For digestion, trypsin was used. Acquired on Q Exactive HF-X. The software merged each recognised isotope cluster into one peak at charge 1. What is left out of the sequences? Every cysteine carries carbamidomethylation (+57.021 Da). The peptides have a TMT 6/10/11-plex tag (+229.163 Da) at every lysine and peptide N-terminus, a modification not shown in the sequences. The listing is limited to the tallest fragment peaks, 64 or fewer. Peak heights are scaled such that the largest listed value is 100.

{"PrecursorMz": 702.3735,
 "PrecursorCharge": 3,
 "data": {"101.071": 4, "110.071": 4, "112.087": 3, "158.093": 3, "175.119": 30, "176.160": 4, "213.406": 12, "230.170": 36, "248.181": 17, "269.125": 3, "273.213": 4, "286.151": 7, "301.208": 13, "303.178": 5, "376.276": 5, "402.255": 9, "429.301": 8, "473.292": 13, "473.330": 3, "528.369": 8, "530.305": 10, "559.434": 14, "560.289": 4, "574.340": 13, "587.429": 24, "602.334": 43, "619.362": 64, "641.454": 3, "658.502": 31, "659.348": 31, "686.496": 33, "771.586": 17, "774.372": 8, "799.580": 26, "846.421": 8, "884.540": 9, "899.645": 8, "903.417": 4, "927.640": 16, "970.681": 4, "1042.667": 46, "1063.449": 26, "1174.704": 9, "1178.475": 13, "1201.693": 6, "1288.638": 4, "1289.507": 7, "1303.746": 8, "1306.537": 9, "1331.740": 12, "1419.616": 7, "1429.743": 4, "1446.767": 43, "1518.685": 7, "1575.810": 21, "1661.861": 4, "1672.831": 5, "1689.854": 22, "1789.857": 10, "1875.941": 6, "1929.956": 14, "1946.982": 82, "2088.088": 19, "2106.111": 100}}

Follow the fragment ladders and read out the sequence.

The precursor ion (m/z 702.3735, charge 3+) has a neutral mass of 2104.099 Da.

Series: y; read from: C-terminus; start: water plus a proton (19.018):
y1 175.119: +156.101 = R
y2 303.178: +128.059 = Q
y4 530.305: +227.127 = a gap that may be A + R, or L/I + N, or Q + V (this step gives no order)
y5 659.348: +129.043 = E
y6 774.372: +115.024 = D
y7 903.417: +129.045 = E
y8 1063.449: +160.032 = C(+57.02)
y9 1178.475: +115.026 = D
y10 1306.537: +128.062 = Q
y11 1419.616: +113.079 = L/I
y12 1518.685: +99.069 = V
From: last y ion; to: whole peptide (MH+); difference: 586.42 = K(+229.16) with the terminal +229.16

b-ion ladder, read starting at the N-terminus, from a single proton (1.007):
b1 587.429: +586.422 = K(+229.16) with the terminal +229.16
b2 686.496: +99.067 = V
b3 799.580: +113.084 = L/I
b4 927.640: +128.060 = Q
b5 1042.667: +115.027 = D
b7 1331.740: +289.073 = a gap that may be C(+57.02) + E (this step gives no order)
b8 1446.767: +115.027 = D
b9 1575.810: +129.043 = E
b10 1689.854: +114.044 = N
Step from the last b ion to MH+ less water: 397.24 = an unread stretch

Across the two ladders, b 1689.854 to the complement of y 303.178: 113.08 = L/I

KVIQDCEDENIQR, calculated mass 2104.099 Da, is the peptide that was matched. Telling L from I takes more than these masses.

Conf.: very strong
Fragment annotation: 101.071 = immonium Q; 112.087 = immonium R-NH3; 158.093 = y1-NH3; 175.119 = y1; 230.170 = tag ion; 286.151 = y2-NH3; 303.178 = y2; 530.305 = y4; 559.434 = a1; 587.429 = b1; 658.502 = a2; 659.348 = y5; 686.496 = b2; 771.586 = a3; 774.372 = y6; 799.580 = b3; 899.645 = a4; 903.417 = y7; 927.640 = b4; 1042.667 = b5; 1063.449 = y8; 1178.475 = y9; 1289.507 = y10-NH3; 1303.746 = a7; 1306.537 = y10; 1331.740 = b7; 1419.616 = y11; 1429.743 = b8-NH3; 1446.767 = b8; 1518.685 = y12; 1575.810 = b9; 1661.861 = a10; 1672.831 = b10-NH3; 1689.854 = b10